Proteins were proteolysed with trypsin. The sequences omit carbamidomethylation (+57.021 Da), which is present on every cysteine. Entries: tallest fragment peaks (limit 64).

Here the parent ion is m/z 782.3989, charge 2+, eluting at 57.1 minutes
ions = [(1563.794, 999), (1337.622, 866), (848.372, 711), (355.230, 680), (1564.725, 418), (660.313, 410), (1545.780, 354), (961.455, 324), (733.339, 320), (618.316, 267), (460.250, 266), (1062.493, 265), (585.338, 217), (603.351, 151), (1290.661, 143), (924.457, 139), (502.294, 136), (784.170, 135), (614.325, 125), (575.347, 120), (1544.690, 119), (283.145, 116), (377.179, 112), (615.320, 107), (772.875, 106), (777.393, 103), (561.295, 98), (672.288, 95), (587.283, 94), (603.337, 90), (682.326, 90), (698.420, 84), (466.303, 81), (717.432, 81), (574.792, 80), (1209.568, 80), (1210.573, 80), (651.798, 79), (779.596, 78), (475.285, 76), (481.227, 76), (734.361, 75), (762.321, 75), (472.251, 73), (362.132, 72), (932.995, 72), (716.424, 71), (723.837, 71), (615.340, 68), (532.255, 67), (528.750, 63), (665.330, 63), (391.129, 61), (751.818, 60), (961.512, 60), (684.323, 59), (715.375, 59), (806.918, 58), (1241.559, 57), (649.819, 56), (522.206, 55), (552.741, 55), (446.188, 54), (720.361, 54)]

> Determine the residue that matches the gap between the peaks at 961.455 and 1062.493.
Delta = 101.038; match: threonine (T) (residue mass 101.048).

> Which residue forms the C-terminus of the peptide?
Arginine, written R.

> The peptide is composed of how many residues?
It contains 14 residues.

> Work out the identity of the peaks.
[(460.25, "y4"), (561.30, "y5"), (618.32, "y6"), (733.34, "y7"), (848.37, "y8"), (961.46, "y9"), (481.23, "y9^2"), (1062.49, "y10"), (1209.57, "y11"), (1337.62, "y12"), (355.23, "b3"), (502.29, "b4"), (603.35, "b5"), (716.42, "b6"), (660.31, "y12-18^2"), (585.34, "b5-18"), (698.42, "b6-18"), (575.35, "a5"), (1563.79, "prec"), (377.18, "QFT internal"), (1210.57, "y11 iso1")]

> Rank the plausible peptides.
LLQFTLDDGTGVER
ID confidence: almost certain, 99%

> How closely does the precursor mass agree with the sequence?
Theory gives m/z 782.4043; the error is then -6.9 ppm.

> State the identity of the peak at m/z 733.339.
m/z 733.339 is assigned as y7, that is, the last 7 residues (DGTGVER), charge 1+.